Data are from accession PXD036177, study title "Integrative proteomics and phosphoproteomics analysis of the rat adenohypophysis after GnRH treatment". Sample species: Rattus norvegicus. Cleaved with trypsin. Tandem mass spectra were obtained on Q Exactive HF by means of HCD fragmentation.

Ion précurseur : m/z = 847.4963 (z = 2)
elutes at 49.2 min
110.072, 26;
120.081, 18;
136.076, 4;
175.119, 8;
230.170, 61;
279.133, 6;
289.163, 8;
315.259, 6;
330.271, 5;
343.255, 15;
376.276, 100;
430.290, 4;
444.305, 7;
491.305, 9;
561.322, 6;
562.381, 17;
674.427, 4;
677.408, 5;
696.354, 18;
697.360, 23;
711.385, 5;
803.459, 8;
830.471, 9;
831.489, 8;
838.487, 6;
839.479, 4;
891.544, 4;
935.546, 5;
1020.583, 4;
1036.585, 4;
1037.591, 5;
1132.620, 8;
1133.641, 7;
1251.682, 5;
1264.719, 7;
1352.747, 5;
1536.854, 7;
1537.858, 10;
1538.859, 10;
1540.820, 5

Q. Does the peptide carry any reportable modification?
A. Modified: yes (a TMT 6/10/11-plex tag on the N-terminus and a TMT 6/10/11-plex tag on K11).

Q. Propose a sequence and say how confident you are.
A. [TMT6plex]-LSMLETIDSVK[TMT6plex]
Confidence: 99%
Not ruled out: none

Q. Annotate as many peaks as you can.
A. whole tag at 230.170; a_1 at 315.259; b_1 at 343.255; y_1 at 376.276; b_2 at 430.290; b_3 at 561.322; y_3 at 562.381; b_4 at 674.427; y_4 at 677.408; b_5 at 803.459; precursor-H2O^2 at 838.487; y_6 at 891.544; y_7 at 1020.583; b_8 at 1132.620; y_9 at 1264.719